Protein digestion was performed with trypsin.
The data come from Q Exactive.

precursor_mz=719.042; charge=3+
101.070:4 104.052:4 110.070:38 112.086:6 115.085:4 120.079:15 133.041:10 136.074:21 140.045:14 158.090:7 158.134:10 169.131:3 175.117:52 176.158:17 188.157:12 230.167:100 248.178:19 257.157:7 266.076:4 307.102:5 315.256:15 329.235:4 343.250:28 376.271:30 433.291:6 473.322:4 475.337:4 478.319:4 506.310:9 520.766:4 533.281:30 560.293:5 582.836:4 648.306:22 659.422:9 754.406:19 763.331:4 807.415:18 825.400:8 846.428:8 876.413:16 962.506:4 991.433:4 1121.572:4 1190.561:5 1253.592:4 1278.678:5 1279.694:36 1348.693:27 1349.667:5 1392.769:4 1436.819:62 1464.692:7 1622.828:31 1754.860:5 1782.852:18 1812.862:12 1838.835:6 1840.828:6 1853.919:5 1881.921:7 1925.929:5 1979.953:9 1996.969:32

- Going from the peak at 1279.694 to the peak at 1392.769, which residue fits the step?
  The gap equals 113.075 and corresponds to leucine or isoleucine (L/I), which has a residue mass of 113.084.

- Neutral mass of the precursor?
  In daltons, 2154.104, from (m/z − 1.00728) × 3.

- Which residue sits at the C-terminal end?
  R (arginine).

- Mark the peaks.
  175.117 = y1, 533.281 = y4, 648.306 = y5, 763.331 = y6, 876.413 = y7, 991.433 = y8, 1348.693 = y9, 825.400 = y11++, 1812.862 = y12, 343.250 = b1, 506.310 = b2, 807.415 = b4, 582.836 = b5++, 1279.694 = b6, 1392.769 = b7, 754.406 = b8++, 1622.828 = b9, 1782.852 = b10, 1881.921 = b11, 158.090 = y1-NH3, 257.157 = y2-NH3, 315.256 = a1, 478.319 = a2, 1754.860 = a10, 1853.919 = a11, 112.086 = imm. R-NH3, 133.041 = imm. C(cam), 136.074 = imm. Y, 230.167 = intact tag

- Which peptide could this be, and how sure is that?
  [TMT6plex]-LYWDK[TMT6plex]DIDDC[Carbamidomethyl]VVR
Confidence: almost certain, 99%

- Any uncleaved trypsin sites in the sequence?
  1 missed: after K5.